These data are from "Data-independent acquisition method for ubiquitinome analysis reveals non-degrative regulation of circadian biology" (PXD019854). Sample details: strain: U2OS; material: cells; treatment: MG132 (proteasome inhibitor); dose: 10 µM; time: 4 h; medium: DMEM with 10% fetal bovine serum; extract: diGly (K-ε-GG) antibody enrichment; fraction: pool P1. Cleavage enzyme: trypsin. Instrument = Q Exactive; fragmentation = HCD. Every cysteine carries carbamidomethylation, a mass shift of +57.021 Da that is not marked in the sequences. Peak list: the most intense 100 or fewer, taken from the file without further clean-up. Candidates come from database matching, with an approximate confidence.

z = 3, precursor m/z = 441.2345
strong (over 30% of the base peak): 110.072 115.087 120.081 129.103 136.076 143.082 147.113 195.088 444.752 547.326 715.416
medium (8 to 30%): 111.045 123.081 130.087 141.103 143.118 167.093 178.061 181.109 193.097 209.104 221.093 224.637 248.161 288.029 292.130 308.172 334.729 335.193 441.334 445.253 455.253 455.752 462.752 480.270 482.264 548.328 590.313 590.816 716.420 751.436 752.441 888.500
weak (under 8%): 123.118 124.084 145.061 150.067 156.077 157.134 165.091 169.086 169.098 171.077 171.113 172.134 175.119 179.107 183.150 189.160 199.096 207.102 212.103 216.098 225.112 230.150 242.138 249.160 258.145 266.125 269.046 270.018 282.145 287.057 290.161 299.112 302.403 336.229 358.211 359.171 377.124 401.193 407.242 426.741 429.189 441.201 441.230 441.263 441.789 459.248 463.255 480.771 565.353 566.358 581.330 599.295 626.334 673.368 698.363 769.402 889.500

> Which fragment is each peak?
147.113 [y1]; 248.161 [y2]; 335.193 [y3]; 482.264 [y4]; 581.330 [y5]; 751.436 [y7]; 888.500 [y8]; 444.752 [y8^2]; 480.270 [y9^2]; 590.313 [y11^2]; 143.082 [b2]; 129.103 [y1-H2O]; 130.087 [y1-NH3]; 230.150 [y2-H2O]; 115.087 [a2]; 143.118 [int(GL-CO)]; 167.093 [int(HG-CO)]; 171.113 [int(GL)]; 181.109 [int(AH-CO)]; 193.097 [int(GY-CO)]; 195.088 [int(HG)]; 209.104 [int(AH)]; 221.093 [int(GY)]; 266.125 [int(AHG)]; 292.130 [int(AGY)]; 308.172 [int(HGL)]; 407.242 [int(HGLV)]; 429.189 [int(GYAH)]; 110.072 [immonium H]; 120.081 [immonium F]; 136.076 [immonium Y]; 445.253 [y8^2 M+1]; 480.771 [y9^2 M+1]; 590.816 [y11^2 M+1]; 752.441 [y7 M+1]; 889.500 [y8 M+1]

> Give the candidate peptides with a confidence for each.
{"AAGYAHGLVFSTK": 0.99}

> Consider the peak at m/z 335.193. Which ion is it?
m/z 335.193 is identified as y3, representing the last 3 residues (STK), charge 1+.

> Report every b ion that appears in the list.
b2.